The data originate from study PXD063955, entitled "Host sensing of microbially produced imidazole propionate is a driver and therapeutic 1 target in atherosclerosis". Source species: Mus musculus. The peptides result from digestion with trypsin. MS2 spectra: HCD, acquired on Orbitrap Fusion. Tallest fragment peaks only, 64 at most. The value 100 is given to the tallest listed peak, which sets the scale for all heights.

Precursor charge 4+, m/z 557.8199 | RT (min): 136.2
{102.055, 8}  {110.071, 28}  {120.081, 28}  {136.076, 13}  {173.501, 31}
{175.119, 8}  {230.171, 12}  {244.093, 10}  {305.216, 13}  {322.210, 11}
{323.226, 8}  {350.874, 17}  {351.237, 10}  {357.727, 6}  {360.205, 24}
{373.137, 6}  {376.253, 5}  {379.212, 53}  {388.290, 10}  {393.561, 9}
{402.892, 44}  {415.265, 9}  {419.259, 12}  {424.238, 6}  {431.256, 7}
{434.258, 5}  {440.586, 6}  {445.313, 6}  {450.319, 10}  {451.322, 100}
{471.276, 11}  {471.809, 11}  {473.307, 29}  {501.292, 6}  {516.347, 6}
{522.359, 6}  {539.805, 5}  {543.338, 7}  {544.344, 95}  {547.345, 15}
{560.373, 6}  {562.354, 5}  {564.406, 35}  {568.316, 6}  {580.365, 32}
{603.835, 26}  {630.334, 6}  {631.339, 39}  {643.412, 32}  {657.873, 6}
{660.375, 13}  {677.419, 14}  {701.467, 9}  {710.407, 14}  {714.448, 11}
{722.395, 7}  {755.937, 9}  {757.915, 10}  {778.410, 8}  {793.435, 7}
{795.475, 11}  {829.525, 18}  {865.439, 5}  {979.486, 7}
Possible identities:
1) (+304.21)-PAAVAAENEEIGAHIK(+304.21) (0.99)
Mods: a TMTpro tag on the N-terminus and a TMTpro tag on K16 | Formula: C86[13C]14H164N22[15N]4O30 | Mass error: +2.1 ppm | Bonds covered: 11 of 15 | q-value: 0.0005 | From protein: Talin-1 (Tln1, P26039) | Residues: 1902-1917 | Species: Mus musculus | Order not shown by the fragments: P1-A2, N8-E10, G12-A13
Explained peaks: 451.322 y1; 564.406 y2; 701.467 y3; 351.237 y3++; 829.525 y5; 415.265 y5++; 471.809 y6++; 657.873 y9++; 722.395 y10++; 757.915 y11++; 793.435 y12++; 473.307 b2; 544.344 b3; 643.412 b4; 714.448 b5; 445.313 a2; 516.347 a3; 244.093 internal EN; 373.137 internal ENE; 379.212 internal IGAH; 102.055 imm(E); 110.071 imm(H); 305.216 cleaved tag